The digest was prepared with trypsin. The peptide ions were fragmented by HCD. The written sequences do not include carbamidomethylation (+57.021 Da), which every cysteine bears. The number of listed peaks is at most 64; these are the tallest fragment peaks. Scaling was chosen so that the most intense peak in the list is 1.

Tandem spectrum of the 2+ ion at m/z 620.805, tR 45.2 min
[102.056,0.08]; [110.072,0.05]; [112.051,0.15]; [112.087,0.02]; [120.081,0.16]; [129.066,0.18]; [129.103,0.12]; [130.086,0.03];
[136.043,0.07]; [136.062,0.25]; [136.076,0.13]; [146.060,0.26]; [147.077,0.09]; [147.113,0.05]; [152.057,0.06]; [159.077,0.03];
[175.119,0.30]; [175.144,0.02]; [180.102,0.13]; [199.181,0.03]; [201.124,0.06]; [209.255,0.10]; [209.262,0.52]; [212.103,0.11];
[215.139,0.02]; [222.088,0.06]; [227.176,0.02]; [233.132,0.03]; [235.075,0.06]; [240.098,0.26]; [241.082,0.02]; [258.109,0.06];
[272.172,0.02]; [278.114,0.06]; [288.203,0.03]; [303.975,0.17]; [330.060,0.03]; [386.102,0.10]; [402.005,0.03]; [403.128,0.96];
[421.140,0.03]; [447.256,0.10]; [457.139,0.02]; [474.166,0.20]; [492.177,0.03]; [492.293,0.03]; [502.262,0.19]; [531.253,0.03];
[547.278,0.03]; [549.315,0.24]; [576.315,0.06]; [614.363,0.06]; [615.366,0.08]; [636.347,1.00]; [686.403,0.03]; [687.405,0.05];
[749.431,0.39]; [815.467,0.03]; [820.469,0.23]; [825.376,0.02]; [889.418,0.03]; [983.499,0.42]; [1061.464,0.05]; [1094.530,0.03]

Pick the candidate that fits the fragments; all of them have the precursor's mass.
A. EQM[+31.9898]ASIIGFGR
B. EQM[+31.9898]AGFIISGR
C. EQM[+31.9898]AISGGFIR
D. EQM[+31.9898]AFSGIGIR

C, i.e. EQM[+31.9898]AISGGFIR. For the b and y ions, the match counts are 8 for A, 7 for B, 11 for C and 8 for D.

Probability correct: 0.90
What each peak is: 102.056 a1 | 112.087 imm(R-NH3) | 120.081 imm(F) | 175.119 y1 | 201.124 internal IS | 235.075 internal M[+31.9898]A | 240.098 b2-H2O | 241.082 b2-NH3 | 258.109 b2 | 288.203 y2 | 403.128 b3-H2O | 421.140 b3 | 474.166 b4-H2O | 492.177 b4 | 492.293 y4 | 547.278 y10-H2O(2+) | 549.315 y5 | 636.347 y6 | 749.431 y7 | 820.469 y8 | 983.499 y9 | 1094.530 y10-NH3